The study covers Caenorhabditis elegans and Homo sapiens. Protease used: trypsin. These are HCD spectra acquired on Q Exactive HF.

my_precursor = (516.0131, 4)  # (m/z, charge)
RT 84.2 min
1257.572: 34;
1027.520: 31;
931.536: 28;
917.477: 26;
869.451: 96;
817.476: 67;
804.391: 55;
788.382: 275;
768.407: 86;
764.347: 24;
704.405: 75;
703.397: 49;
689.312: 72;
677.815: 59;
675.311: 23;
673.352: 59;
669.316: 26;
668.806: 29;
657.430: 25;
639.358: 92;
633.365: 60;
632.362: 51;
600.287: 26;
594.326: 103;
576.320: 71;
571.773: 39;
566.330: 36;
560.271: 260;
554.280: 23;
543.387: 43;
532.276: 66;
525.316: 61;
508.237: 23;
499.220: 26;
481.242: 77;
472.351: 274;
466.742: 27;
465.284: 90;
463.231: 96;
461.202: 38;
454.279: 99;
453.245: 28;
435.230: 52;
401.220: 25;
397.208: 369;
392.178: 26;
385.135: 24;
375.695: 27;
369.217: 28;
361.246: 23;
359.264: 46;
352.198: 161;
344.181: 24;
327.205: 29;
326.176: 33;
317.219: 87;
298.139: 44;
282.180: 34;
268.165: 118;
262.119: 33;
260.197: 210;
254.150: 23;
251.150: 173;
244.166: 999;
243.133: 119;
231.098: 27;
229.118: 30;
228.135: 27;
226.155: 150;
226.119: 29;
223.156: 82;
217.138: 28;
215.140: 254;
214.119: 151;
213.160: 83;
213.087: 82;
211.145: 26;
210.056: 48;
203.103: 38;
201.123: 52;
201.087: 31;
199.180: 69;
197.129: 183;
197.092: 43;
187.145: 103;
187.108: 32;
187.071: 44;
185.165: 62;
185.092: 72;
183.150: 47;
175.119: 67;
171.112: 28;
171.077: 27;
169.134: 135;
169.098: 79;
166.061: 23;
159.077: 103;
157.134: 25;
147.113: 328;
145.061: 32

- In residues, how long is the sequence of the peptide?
  19 residues long.

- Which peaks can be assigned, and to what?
  147.113 (y1) | 260.197 (y2) | 317.219 (y3) | 454.279 (y4) | 525.316 (y5) | 639.358 (y6) | 768.407 (y7) | 869.451 (y8) | 435.230 (y8++) | 1027.520 (y10) | 571.773 (y11++) | 1257.572 (y12) | 677.815 (y13++) | 243.133 (b2) | 344.181 (b3) | 594.326 (b5) | 804.391 (b15++) | 375.695 (y7-H2O++) | 668.806 (y13-H2O++) | 326.176 (b3-H2O) | 576.320 (b5-H2O) | 215.140 (a2) | 566.330 (a5) | 352.198 (int TIH) | 385.135 (int PDN(deam)G) | 463.231 (int HLPD) | 465.284 (int TIHL) | 481.242 (int ETIH)

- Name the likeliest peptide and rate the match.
  * IETIHLPDN(deam)GTTENAHGLK (confident)

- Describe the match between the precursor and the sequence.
  Theory gives m/z 516.0116; the error is then +2.8 ppm.

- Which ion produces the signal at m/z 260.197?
  The peak at m/z 260.197 is the ion y2, which here means the last 2 residues (LK), charge 1+.